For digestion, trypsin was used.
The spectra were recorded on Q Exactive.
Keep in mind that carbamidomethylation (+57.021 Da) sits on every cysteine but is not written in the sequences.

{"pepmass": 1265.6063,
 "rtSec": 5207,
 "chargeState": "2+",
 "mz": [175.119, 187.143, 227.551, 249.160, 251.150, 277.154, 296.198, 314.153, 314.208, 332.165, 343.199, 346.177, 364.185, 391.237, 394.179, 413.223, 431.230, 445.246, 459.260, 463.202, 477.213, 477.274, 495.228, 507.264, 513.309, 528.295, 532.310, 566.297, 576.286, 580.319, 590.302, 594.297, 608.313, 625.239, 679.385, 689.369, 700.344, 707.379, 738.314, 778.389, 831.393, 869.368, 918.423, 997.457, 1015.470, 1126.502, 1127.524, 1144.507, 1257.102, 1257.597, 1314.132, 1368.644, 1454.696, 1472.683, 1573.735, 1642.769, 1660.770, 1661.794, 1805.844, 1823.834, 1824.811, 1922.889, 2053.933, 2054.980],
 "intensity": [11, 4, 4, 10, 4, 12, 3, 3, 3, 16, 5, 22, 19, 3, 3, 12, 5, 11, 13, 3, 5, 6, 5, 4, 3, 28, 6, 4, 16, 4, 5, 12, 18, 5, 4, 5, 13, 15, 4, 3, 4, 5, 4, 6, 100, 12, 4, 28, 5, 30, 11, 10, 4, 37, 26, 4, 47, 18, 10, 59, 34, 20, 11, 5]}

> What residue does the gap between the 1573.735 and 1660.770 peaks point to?
Delta = 87.035; match: serine (S) (residue mass 87.032).

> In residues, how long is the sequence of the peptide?
It contains 22 residues.

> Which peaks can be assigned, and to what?
1015.470 y(9)
1823.834 y(16)
1660.770 y(15)
1472.683 y(13)
1257.597 y(11)
528.295 y(4)
1144.507 y(10)
1573.735 y(14)
346.177 b(3)-H2O
1922.889 y(17)
364.185 b(3)
608.313 b(5)
332.165 int(SLM)
707.379 b(6)
459.260 b(4)-H2O
700.344 y(6)
277.154 b(2)
1126.502 y(10)-H2O
445.246 int(LSLM)
2053.933 y(18)
1368.644 y(12)-NH3
249.160 a(2)
1805.844 y(16)-H2O
997.457 y(9)-H2O
477.274 b(4)
590.302 b(5)-H2O
1257.102 parent-NH3^2+
625.239 int(PSMGDH)
431.230 int(SLMV)
689.369 b(6)-H2O
831.393 y(7)
1454.696 y(13)-H2O
1642.769 y(15)-H2O
679.385 a(6)
1127.524 y(20)^2+
580.319 a(5)
507.264 int(LMVY)
918.423 y(8)
251.150 int(HL)
314.153 int(SLM-H2O)
296.198 int(LSL-H2O)
391.237 y(3)
314.208 int(LSL)
394.179 int(MVY)

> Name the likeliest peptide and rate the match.
YLSLMVYSTSQLEPSMGDHLMK [secure, 98%]